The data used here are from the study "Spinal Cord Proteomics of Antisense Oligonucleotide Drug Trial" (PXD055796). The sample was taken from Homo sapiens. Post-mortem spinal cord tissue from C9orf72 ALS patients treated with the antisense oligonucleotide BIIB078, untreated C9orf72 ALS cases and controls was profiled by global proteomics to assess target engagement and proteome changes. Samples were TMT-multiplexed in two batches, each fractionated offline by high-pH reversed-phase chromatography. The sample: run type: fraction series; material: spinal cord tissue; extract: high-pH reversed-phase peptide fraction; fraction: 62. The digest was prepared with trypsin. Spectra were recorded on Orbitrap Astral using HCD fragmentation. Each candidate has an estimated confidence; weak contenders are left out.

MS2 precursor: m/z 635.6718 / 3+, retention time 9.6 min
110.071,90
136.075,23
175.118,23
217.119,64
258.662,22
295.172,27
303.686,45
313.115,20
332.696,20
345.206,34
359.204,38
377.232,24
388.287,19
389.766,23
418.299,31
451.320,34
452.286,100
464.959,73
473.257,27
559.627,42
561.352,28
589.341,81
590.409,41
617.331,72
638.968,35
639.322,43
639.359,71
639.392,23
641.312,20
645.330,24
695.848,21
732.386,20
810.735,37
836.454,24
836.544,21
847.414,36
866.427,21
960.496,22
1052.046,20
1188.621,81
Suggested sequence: [+304.2071]-FHQLDIDDLQ[+0.9840]SIR [highly likely]
PTMs: a TMTpro tag on the N-terminus and deamidation on Q10
Molecular formula: C78[13C]7H134N20[15N]2O27
Theoretical neutral mass: 1903.9964 Da
Intensity explained: 38%
Cleavages seen: 7 of 12
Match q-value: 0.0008
Order not fixed by the main ion series: L4-D5, D8-I12
Marked peaks: 110.071 [H immonium] | 175.118 [y_1] | 295.172 [b_2++] | 359.204 [b_3++] | 452.286 [b_1] | 473.257 [b_5++] | 561.352 [a_2] | 589.341 [b_2] | 732.386 [y_6] | 847.414 [y_7] | 960.496 [y_8] | 1188.621 [y_10]